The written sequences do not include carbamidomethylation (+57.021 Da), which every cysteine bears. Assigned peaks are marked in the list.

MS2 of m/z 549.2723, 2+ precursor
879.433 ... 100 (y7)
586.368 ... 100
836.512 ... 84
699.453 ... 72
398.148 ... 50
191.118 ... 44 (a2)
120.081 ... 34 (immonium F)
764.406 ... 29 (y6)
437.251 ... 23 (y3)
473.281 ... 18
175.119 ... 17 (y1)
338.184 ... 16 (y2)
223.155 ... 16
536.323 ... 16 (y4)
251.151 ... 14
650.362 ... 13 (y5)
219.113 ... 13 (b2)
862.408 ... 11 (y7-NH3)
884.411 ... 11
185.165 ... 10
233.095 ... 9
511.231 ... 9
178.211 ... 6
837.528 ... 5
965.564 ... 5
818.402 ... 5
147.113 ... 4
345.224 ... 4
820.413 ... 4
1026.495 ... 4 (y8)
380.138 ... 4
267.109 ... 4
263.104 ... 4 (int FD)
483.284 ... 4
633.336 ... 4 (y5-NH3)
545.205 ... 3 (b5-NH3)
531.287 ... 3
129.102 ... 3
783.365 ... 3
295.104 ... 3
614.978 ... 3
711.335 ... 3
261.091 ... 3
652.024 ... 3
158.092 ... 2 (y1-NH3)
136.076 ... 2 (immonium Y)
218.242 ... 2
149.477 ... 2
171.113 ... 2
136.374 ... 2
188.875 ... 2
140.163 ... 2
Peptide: AFDNNVVYR
How sure: 99%
Modified residues: none
Formula: C49H72N14O15
Matched intensity: 42%
Backbone bonds with an ion: 8 of 8
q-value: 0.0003
Protein: Centrosome-associated zinc finger protein CP190 (LOC113503303, A0A7E5WJU0)
Observed mass: 1096.530 Da

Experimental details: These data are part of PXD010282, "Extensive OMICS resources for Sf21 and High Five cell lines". Species in the dataset: Spodoptera frugiperda and Trichoplusia ni. Recorded for this sample: strain: High Five; material: cells; extract: tryptic peptides, high pH reversed-phase prefractionated; method: MaxQuant Andromeda peak list, HCD FTMS. The proteins underwent trypsin digestion. The software merged each recognised isotope cluster into one peak at charge 1.